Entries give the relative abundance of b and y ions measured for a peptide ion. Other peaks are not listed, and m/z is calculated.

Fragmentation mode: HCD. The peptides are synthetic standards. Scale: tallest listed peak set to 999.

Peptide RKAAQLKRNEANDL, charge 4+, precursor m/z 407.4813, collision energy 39
598.355 (999) "b10(2+)" | 132.102 (759) "y1" | 555.336 (639) "b5" | 427.278 (410) "b4" | 633.873 (350) "b11(2+)" | 422.918 (330) "b11(3+)" | 533.833 (320) "b9(2+)" | 356.240 (280) "b3" |
285.203 (230) "b2" | 690.895 (230) "b12(2+)" | 668.420 (220) "b6" | 476.812 (190) "b8(2+)" | 460.932 (160) "b12(3+)" | 247.129 (120) "y2" | 214.142 (80) "b4(2+)" | 796.515 (70) "b7" |
278.172 (60) "b5(2+)"

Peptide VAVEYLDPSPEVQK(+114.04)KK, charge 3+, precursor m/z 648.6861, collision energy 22
773.417 (999) "y12(2+)" | 837.938 (939) "y13(2+)" | 577.830 (679) "y9(2+)" | 887.473 (589) "y14(2+)" | 691.886 (569) "y11(2+)" | 635.344 (450) "y10(2+)" | 171.113 (380) "b2" | 922.991 (190) "y15(2+)" |
270.181 (180) "b3" | 399.224 (160) "b4" | 562.287 (90) "b5" | 675.371 (60) "b6" | 790.398 (60) "b7" | 485.788 (50) "y7(2+)" | 1154.653 (50) "y9" | 645.404 (10) "y4" |
1269.680 (10) "y10"

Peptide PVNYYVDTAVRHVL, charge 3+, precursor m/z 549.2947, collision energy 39
910.510 (999) "y8" | 311.171 (879) "b3" | 795.484 (779) "y7" | 1009.579 (649) "y9" | 197.128 (639) "b2" | 474.235 (450) "b4" | 694.436 (410) "y6" | 1172.642 (400) "y10" |
623.399 (390) "y5" | 524.330 (270) "y4" | 132.102 (220) "y1" | 368.229 (200) "y3" | 637.298 (160) "b5" | 231.170 (140) "y2" | 398.245 (70) "y7(2+)" | 1335.706 (60) "y11" |
455.759 (50) "y8(2+)" | 505.293 (40) "y9(2+)" | 586.825 (40) "y10(2+)" | 851.393 (30) "b7" | 347.722 (20) "y6(2+)" | 736.366 (20) "b6" | 1449.749 (20) "y12"